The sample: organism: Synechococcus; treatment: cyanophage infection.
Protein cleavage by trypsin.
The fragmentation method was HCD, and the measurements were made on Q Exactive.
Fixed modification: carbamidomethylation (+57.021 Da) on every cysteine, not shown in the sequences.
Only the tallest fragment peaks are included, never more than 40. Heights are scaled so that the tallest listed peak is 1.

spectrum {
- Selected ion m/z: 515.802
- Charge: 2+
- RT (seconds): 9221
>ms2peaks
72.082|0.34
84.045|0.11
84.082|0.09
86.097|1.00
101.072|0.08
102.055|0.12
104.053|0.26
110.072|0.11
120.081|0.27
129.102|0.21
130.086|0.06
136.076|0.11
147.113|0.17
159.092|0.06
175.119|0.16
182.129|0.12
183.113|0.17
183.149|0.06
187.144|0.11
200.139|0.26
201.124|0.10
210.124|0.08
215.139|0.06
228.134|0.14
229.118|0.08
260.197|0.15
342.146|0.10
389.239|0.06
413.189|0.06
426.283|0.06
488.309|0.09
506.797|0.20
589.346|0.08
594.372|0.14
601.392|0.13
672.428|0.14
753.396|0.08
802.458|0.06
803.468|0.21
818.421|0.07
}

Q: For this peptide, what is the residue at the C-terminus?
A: Lysine, written K.

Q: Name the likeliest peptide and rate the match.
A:
1. QVMALVELK (99%)

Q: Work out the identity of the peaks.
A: 72.082 -> imm V, 84.045 -> imm E-H2O, 84.082 -> imm K-NH3, 86.097 -> imm L/I, 101.072 -> a1+, 102.055 -> imm E, 104.053 -> imm M, 129.102 -> y1-H2O+, 130.086 -> y1-NH3+, 147.113 -> y1+, 200.139 -> a2+, 201.124 -> internal-VE-CO, 210.124 -> b2-H2O+, 228.134 -> b2+, 229.118 -> internal-VE, 260.197 -> y2+, 342.146 -> b3-NH3+, 389.239 -> y3+, 413.189 -> b4-NH3+, 488.309 -> y4+, 506.797 -> precursor-H2O++, 601.392 -> y5+, 672.428 -> y6+, 753.396 -> b7-H2O+, 803.468 -> y7+

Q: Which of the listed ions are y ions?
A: y1, y2, y3, y4, y5, y6 and y7.

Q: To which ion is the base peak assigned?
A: The peak at m/z 86.097 is imm L/I: the immonium ion of leucine or isoleucine.